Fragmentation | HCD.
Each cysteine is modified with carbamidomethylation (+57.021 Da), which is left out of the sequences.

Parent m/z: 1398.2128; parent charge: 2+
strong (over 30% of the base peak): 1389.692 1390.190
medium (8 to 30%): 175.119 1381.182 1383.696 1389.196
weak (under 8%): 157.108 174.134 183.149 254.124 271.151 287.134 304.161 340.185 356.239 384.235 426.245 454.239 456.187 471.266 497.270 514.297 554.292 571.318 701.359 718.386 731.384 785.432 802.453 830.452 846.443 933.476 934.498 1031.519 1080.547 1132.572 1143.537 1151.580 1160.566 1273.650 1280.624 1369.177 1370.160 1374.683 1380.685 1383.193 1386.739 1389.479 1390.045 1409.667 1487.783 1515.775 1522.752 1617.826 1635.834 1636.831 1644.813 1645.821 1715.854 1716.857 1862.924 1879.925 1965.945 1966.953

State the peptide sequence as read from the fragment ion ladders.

Neutral mass 2794.411 Da (precursor m/z 1398.2128, 2+).

From a start of water plus a proton (19.018), the y ions read from the C-terminal end:
y1 175.119: +156.101 = R
y2 304.161: +129.042 = E
y4 514.297: +210.136 = a gap that may be L/I + P (this step gives no order)
y5 571.318: +57.021 = G
y6 718.386: +147.068 = F
y7 846.443: +128.057 = Q
y8 933.476: +87.033 = S
y9 1080.547: +147.071 = F
y10 1151.580: +71.033 = A
y11 1280.624: +129.044 = E
y12 1409.667: +129.043 = E
y13 1522.752: +113.085 = L/I
y14 1635.834: +113.082 = L/I
y(n) 1965.945: +330.111 = residues left unassigned
Remaining mass between the last y ion and MH+: 829.47 = residues left unassigned

b series, N-terminal residue first, counted from a proton (1.007):
b2 271.151: +270.144 = a gap that may be N + R (this step gives no order)
b3 384.235: +113.084 = L/I
b4 471.266: +87.031 = S
b6 731.384: +260.118 = a gap that may be L/I + M(+15.99), or P + Y (this step gives no order)
b7 830.452: +99.068 = V
b9 1031.519: +201.067 = a gap that may be N + S (this step gives no order)
b10 1160.566: +129.047 = E
b11 1273.650: +113.084 = L/I
b12 1386.739: +113.089 = L/I
b13 1515.775: +129.036 = E
b14 1644.813: +129.038 = E
b15 1715.854: +71.041 = A
b16 1862.924: +147.070 = F

These steps get as far as [gap 270.144]LS[gap 260.118]V[gap 201.067]ELLEEAFSQFG[gap 210.136]ER, leaving the gaps open. Each L may be isoleucine.

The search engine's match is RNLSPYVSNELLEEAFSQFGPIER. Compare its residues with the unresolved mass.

270.144 Da is RN, whose residues add up to 270.144.
260.118 Da is PY, whose residues add up to 260.116.
201.067 Da is SN, whose residues add up to 201.075.
210.136 Da is PI, whose residues add up to 210.137.
The peptide's calculated mass is 2794.393 Da.

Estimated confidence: strong, 90%
Ions assigned:
  175.119 y(1)
  304.161 y(2)
  514.297 y(4)
  571.318 y(5)
  718.386 y(6)
  846.443 y(7)
  933.476 y(8)
  1080.547 y(9)
  1151.580 y(10)
  1280.624 y(11)
  1409.667 y(12)
  1522.752 y(13)
  1635.834 y(14)
  1965.945 y(17)
  271.151 b(2)
  384.235 b(3)
  471.266 b(4)
  731.384 b(6)
  830.452 b(7)
  1031.519 b(9)
  1160.566 b(10)
  1273.650 b(11)
  1386.739 b(12)
  1515.775 b(13)
  1644.813 b(14)
  1715.854 b(15)
  1862.924 b(16)
  157.108 y(1)-H2O
  287.134 y(2)-NH3
  497.270 y(4)-NH3
  554.292 y(5)-NH3
  701.359 y(6)-NH3
  1617.826 y(14)-H2O
  254.124 b(2)-NH3
  454.239 b(4)-NH3
  1143.537 b(10)-NH3
  356.239 a(3)
  802.453 a(7)
  1132.572 a(10)
  1487.783 a(13)
  1389.196 p-H2O++
  1389.692 p-NH3++
  340.185 int. PIE
  1390.190 p-NH3++ isotope
  1636.831 y(14) isotope
  1645.821 b(14) isotope
  1716.857 b(15) isotope
  1966.953 y(17) isotope